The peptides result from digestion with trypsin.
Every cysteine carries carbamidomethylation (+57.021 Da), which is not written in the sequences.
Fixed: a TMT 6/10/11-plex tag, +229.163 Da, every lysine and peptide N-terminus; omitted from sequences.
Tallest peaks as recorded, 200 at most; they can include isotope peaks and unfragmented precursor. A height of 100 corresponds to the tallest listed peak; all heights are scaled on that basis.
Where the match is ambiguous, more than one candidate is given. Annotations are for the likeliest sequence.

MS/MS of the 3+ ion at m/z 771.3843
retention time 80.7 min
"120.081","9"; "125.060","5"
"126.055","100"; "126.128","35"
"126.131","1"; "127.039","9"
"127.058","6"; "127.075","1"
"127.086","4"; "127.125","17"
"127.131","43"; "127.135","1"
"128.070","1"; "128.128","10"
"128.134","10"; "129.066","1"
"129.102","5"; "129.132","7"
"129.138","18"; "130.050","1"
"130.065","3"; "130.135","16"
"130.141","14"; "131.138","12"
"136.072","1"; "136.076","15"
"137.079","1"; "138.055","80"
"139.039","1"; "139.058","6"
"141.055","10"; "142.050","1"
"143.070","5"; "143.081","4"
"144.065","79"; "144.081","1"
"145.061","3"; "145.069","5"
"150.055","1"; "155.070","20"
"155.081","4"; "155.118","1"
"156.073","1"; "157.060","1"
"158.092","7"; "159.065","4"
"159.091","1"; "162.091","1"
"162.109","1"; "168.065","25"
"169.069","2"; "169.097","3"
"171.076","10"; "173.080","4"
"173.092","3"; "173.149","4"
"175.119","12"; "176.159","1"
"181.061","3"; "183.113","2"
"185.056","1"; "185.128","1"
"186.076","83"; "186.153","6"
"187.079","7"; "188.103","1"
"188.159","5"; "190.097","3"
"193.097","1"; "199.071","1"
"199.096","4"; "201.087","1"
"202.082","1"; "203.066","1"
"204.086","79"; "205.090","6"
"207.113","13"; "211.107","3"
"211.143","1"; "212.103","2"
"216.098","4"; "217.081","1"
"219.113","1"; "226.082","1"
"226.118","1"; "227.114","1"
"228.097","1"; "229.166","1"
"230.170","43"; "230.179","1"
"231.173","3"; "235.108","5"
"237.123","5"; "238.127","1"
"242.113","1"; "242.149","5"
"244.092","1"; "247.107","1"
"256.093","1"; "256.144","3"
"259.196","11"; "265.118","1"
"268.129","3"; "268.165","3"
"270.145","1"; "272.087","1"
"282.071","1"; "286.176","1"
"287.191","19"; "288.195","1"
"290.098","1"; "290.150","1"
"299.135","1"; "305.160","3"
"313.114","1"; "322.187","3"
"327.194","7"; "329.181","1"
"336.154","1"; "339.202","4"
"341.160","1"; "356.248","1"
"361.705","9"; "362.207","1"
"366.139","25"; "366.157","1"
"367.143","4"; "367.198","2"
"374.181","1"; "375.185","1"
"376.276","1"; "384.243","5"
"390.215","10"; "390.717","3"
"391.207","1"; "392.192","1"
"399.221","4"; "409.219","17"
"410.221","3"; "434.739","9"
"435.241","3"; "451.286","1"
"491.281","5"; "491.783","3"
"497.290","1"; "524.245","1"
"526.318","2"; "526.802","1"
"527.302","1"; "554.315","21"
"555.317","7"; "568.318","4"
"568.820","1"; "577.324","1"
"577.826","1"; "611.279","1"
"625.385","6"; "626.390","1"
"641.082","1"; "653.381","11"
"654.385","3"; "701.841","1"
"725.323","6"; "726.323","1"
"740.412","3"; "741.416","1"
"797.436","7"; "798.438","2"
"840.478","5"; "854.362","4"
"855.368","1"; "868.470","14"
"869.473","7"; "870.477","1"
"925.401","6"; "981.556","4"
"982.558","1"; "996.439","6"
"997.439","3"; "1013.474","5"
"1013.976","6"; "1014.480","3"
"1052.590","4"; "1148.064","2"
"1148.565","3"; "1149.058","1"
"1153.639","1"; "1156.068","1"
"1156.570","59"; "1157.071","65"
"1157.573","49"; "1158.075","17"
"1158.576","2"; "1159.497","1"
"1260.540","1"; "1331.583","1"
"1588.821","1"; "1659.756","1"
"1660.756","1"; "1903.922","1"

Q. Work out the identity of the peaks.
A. y1 +R = 175.119, y2 +F = 322.187, y3 +S = 409.219, y4 +D = 524.245, y5 +S = 611.279, y6 +N = 725.323, y7 +E = 854.362, y8 +A = 925.401, y9 +A = 996.439, y10 +Y = 1159.497, y11 +T = 1260.540, y12 +A = 1331.583, y16 = 1659.756, y20++ = 1013.474, b1 +G = 287.191, b2 +P = 384.243, b3 +P(+15.99) = 497.290, b4 +G = 554.315, b5 +V = 653.381, b6 +S = 740.412, b7 +G = 797.436, b8 +A = 868.470, b9 +L = 981.556, b10 +A = 1052.590, b11 +T = 1153.639, b18 = 1903.922, y1-NH3 = 158.092, y2-NH3 = 305.160, y3-H2O = 391.207, y3-NH3 = 392.192, a1 = 259.196, a2 = 356.248, a4 = 526.318, a5 = 625.385, a8 = 840.478, precursor++ = 1156.570, internal SGA = 216.098, internal GAL = 242.149, internal PP(+15.99)G = 268.129, internal LAT-H2O = 268.165, internal P(+15.99)GV = 270.145, internal SDS-H2O = 272.087, internal LAT = 286.176, internal SDS = 290.098, internal SGAL = 329.181, internal ATY = 336.154, internal PP(+15.99)GV = 367.198, F immonium = 120.081, Y immonium = 136.076, intact tag = 230.170, tag reporter = 126.128, tag reporter = 126.131, tag reporter = 127.125, tag reporter = 127.131, tag reporter = 127.135, tag reporter = 128.128, tag reporter = 128.134, tag reporter = 129.132, tag reporter = 129.138, tag reporter = 130.135, tag reporter = 130.141, tag reporter = 131.138, Y immonium iso1 = 137.079, intact tag iso1 = 231.173, b1 iso1 = 288.195, y3 iso1 = 410.221, b4 iso1 = 555.317, a5 iso1 = 626.390, b5 iso1 = 654.385, y6 iso1 = 726.323, b6 iso1 = 741.416, b7 iso1 = 798.438, y7 iso1 = 855.368, b8 iso1 = 869.473, b8 iso2 = 870.477, b9 iso1 = 982.558, y9 iso1 = 997.439, y20++ iso1 = 1013.976, y20++ iso2 = 1014.480, precursor++ iso1 = 1157.071, precursor++ iso2 = 1157.573, precursor++ iso3 = 1158.075, y16 iso1 = 1660.756

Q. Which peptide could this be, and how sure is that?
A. GPP(+15.99)GVSGALATYAAENSDSFR - 90%